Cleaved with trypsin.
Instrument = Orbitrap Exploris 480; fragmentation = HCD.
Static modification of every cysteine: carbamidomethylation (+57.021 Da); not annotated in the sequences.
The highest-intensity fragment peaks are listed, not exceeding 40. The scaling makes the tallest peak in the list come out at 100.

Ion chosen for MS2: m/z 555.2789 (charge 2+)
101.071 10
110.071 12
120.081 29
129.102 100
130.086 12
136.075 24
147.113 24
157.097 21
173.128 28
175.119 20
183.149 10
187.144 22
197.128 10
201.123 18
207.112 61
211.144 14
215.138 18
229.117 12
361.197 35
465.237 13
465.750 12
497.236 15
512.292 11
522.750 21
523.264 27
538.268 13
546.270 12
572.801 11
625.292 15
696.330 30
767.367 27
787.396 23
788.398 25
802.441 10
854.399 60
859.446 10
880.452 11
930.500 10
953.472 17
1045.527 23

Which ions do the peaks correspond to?
a2 at 129.10, imm. Y at 136.08, b2 at 157.10, y1 at 175.12, y5 at 625.29, y6 at 696.33, y7 at 767.37, y8 at 854.40, y9 at 953.47

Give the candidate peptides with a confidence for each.
1. GVVSAASYEAR, 90%

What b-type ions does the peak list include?
b2.

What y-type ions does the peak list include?
y1, y5, y6, y7, y8 and y9.